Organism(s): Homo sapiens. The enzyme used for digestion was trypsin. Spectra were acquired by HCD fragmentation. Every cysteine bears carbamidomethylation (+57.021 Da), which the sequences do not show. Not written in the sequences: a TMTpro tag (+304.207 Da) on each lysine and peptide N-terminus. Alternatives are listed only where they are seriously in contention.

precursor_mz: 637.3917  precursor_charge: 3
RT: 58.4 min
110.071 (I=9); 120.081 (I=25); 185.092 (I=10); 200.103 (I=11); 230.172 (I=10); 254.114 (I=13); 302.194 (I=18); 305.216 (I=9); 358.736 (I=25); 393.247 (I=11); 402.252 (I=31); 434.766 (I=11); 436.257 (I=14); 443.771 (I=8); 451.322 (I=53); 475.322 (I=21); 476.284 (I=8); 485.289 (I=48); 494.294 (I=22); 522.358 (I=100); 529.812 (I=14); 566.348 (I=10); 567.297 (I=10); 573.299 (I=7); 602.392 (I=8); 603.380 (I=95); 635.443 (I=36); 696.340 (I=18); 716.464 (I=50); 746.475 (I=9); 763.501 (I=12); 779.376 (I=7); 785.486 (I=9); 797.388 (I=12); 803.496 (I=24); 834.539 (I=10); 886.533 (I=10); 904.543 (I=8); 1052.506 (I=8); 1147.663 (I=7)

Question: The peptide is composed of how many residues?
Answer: Length: 13 residues.

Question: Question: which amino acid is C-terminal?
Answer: K, that is, lysine.

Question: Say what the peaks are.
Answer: y1 +K = 451.322, y2 +A = 522.358, y3 +I = 635.443, y4 +Q = 763.501, y5 +A = 834.539, b2 +GL = 475.322, b3 +Q = 603.380, b4 +I = 716.464, b5 +S = 803.496, b6 +T = 904.543, b9 +TAA = 1147.663, y4-NH3 = 746.475, b5-H2O = 785.486, b6-H2O = 886.533, int. AQ = 200.103, whole tag = 305.216

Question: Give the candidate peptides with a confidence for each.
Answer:
* GLQISTTAAQIAK, 99%

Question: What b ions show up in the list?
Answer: b2, b3, b4, b5, b6 and b9.

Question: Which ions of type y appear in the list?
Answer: y1, y2, y3, y4 and y5.

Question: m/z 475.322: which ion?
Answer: The identity of the m/z 475.322 peak is b2: the first 2 residues (GL), charge 1+.

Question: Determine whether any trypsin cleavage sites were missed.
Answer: Zero missed sites.